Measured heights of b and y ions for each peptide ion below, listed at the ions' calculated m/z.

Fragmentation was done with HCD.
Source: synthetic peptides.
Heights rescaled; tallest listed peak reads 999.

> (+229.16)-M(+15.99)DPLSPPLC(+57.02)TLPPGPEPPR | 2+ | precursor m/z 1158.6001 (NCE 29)
<peaks>
175.119[60] y1
369.224[539] y3
377.206[140] b1
492.233[849] b2
589.285[20] b3
595.320[40] y5
652.341[50] y6
702.369[160] b4
749.394[130] y7
764.403[290] y14^2
789.401[440] b5
846.447[749] y8
912.987[20] y17^2
959.531[90] y9
1060.579[80] y10
1096.591[30] b8
1220.609[60] y11
1256.622[20] b9
1333.693[20] y12
1357.669[40] b10
1430.746[170] y13
1470.753[160] b11
1527.799[999] y14
1614.831[240] y15
1721.880[20] b14
1824.968[719] y17
1939.995[50] y18
1947.976[30] b16
</peaks>

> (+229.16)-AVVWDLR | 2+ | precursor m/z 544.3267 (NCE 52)
<peaks>
175.119[869] y1
288.203[999] y2
301.207[729] b1
400.276[539] b2
403.230[20] y3
499.344[160] b3
800.450[10] b5
</peaks>

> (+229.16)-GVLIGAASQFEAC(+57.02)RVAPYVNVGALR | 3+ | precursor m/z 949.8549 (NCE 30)
<peaks>
175.119[461] y1
287.192[154] b1
386.260[384] b2
499.344[538] b3
612.428[461] b4
629.373[77] y6
669.450[154] b5
740.487[77] b6
773.420[538] y14^2
811.524[154] b7
845.451[230] b14^2
894.985[154] b15^2
898.556[77] b8
930.504[538] b16^2
988.557[461] y9
1019.020[154] y18^2
1026.615[77] b9
1054.539[154] y19^2
1059.595[384] y10
1090.057[154] y20^2
1110.096[154] b19^2
1118.568[999] y21^2
1158.663[307] y11
1167.117[154] b20^2
1173.683[77] b10
1175.110[384] y22^2
1216.651[77] b21^2
1231.652[538] y23^2
1245.162[77] b22^2
1280.681[230] b23^2
1281.187[461] y24^2
1302.725[230] b11
1337.223[230] b24^2
1373.763[77] b12
</peaks>

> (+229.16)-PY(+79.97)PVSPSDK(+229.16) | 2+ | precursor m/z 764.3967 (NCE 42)
<peaks>
327.223[60] b1
376.276[999] y1
491.303[130] y2
570.253[490] b2
578.335[70] y3
667.305[40] b3
675.387[639] y4
762.419[330] y5
766.374[150] b4
853.406[30] b5
861.488[40] y6
958.541[300] y7
1152.518[70] b8
</peaks>

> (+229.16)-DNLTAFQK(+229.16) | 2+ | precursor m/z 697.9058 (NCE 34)
<peaks>
345.197[999] b1
376.276[949] y1
459.240[719] b2
504.334[490] y2
572.324[500] b3
651.403[480] y3
673.372[460] b4
722.440[410] y4
744.409[430] b5
823.488[390] y5
891.477[230] b6
936.572[110] y6
1019.536[140] b7
1050.615[160] y7
</peaks>

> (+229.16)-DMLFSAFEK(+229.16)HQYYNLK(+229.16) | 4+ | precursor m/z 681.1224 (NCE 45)
<peaks>
345.197[919] b1
376.276[999] y1
476.238[889] b2
489.360[380] y2
589.322[999] b3
598.320[30] b11^3
603.403[360] y3
736.390[400] b4
764.418[310] b9^2
766.466[260] y4
823.422[270] b5
832.947[30] b10^2
894.459[200] b6
929.529[120] y5
1041.528[60] b7
1170.570[70] b8
1194.647[20] y7
</peaks>

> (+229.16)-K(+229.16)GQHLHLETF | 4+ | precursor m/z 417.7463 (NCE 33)
<peaks>
166.086[440] y1
267.134[90] y2
303.861[50] b4^3
322.728[10] b2^2
341.555[30] b5^3
386.758[130] b3^2
387.242[599] b6^3
424.936[150] b7^3
455.287[879] b4^2
467.950[280] b8^3
501.633[60] b9^3
511.829[999] b5^2
580.359[430] b6^2
636.901[20] b7^2
772.508[20] b3
909.567[10] b4
1022.651[20] b5
</peaks>

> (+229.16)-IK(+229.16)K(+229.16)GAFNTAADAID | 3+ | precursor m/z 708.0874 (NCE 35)
<peaks>
247.129[154] y2
593.418[51] b5^2
666.952[51] b6^2
723.974[128] b7^2
774.497[154] b8^2
810.016[179] b9^2
845.535[103] b10^2
903.048[999] b11^2
938.567[307] b12^2
</peaks>

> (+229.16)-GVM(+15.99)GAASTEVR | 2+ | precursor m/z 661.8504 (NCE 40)
<peaks>
175.119[659] y1
274.187[999] y2
287.192[350] b1
386.260[270] b2
403.230[110] y3
504.278[100] y4
533.295[30] b3
590.317[60] b4
591.310[60] y5
661.354[70] b5
662.347[240] y6
732.391[80] b6
733.384[60] y7
790.405[160] y8
819.423[20] b7
920.471[10] b8
1049.513[30] b9
</peaks>

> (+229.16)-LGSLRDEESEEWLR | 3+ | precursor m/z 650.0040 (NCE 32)
<peaks>
175.119[719] y1
288.203[80] y2
343.254[100] b1
378.750[180] b5^2
400.276[110] b2
436.264[320] b6^2
474.282[330] y3
487.308[220] b3
500.785[210] b7^2
565.306[210] b8^2
600.392[140] b4
603.325[250] y4
608.822[70] b9^2
673.344[360] b10^2
674.810[10] y10^2
731.352[20] y11^2
732.367[90] y5
737.865[999] b11^2
774.868[20] y12^2
803.379[170] y13^2
819.400[270] y6
830.904[380] b12^2
887.446[200] b13^2
948.442[150] y7
1077.485[90] y8
1192.512[90] y9
1474.722[50] b11
1660.802[10] b12
</peaks>

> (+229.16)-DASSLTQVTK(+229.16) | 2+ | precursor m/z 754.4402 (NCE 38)
<peaks>
345.197[909] b1
376.276[819] y1
416.234[470] b2
477.323[999] y2
503.266[450] b3
576.392[519] y3
590.298[609] b4
703.382[500] b5
704.450[320] y4
804.430[410] b6
805.498[500] y5
918.582[160] y6
932.489[509] b7
1005.614[170] y7
1031.557[330] b8
1092.646[170] y8
1132.605[110] b9
1163.683[200] y9
</peaks>

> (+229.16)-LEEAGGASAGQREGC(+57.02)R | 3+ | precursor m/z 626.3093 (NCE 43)
<peaks>
175.119[999] y1
335.150[100] y2
339.161[50] y5^2
343.254[639] b1
392.171[849] y3
403.190[30] y6^2
431.701[70] y7^2
467.220[90] y8^2
472.297[619] b2
510.736[50] y9^2
521.214[420] y4
546.254[50] y10^2
574.765[50] y11^2
601.339[879] b3
603.276[70] y12^2
638.794[240] y13^2
672.377[270] b4
678.857[30] b12^2
703.315[130] y14^2
729.398[280] b5
767.837[140] y15^2
771.889[20] b14^2
786.419[719] b6
805.373[10] y6
851.904[140] b15^2
857.457[220] b7
862.395[370] y7
944.489[90] b8
1072.547[30] b10
1200.606[20] b11
</peaks>

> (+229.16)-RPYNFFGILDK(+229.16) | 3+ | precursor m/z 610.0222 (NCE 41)
<peaks>
302.697[20] y3^2
323.697[20] b3^2
376.276[999] y1
380.719[310] b4^2
386.271[170] b1
454.253[250] b5^2
491.303[719] y2
527.787[230] b6^2
556.298[609] b7^2
604.387[699] y3
612.840[150] b8^2
646.387[40] b3
669.382[30] b9^2
673.371[60] y9^2
717.471[130] y4
726.896[90] b10^2
760.430[190] b4
774.492[410] y5
907.499[90] b5
921.561[120] y6
1054.567[40] b6
1111.589[330] b7
1224.673[60] b8
1452.784[40] b10
</peaks>

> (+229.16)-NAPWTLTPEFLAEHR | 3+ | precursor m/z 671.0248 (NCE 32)
<peaks>
175.119[80] y1
312.178[110] y2
313.174[10] y5^2
344.213[30] b1
386.709[30] y6^2
415.250[190] b2
441.220[40] y3
499.756[330] y8^2
512.258[110] y4
550.280[80] y9^2
625.342[120] y5
698.382[220] b4
772.410[210] y6
799.430[460] b5
901.453[120] y7
912.514[170] b6
998.505[999] y8
1013.562[210] b7
1099.553[160] y9
1212.637[40] y10
</peaks>